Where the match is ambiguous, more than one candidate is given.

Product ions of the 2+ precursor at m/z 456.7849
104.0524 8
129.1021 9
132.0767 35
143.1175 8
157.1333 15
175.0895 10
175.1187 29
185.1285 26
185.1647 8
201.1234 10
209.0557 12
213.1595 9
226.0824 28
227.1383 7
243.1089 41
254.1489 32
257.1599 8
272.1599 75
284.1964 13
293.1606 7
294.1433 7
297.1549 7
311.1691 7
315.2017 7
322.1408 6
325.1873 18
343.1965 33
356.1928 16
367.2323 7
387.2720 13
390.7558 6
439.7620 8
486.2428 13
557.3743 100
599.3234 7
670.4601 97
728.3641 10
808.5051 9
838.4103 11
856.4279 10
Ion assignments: 175.1187 is y1+ +R, 387.2720 is y3+ +LV, 557.3743 is y5+ +VA, 670.4601 is y6+ +L, 243.1089 is b2+ +NQ, 356.1928 is b3+ +L, 257.1599 is y2-NH3+, 226.0824 is b2-NH3+, 157.1333 is internal AL-CO, 185.1285 is internal AL, 185.1647 is internal LV-CO, 213.1595 is internal LV, 284.1964 is internal LVA
Interpretation: NQLVALVR, probability 0.90
Modified residues: none
Theoretical neutral mass: 911.5553 Da
Precursor error: -0.0 ppm
Bonds covered: 4 of 7
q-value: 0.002
Observed mass: 911.555 Da
Order taken from the database: N1-Q2, V4-A5, L6-V7

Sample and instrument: The sample was digested using trypsin. Acquisition was done on Orbitrap Fusion Lumos.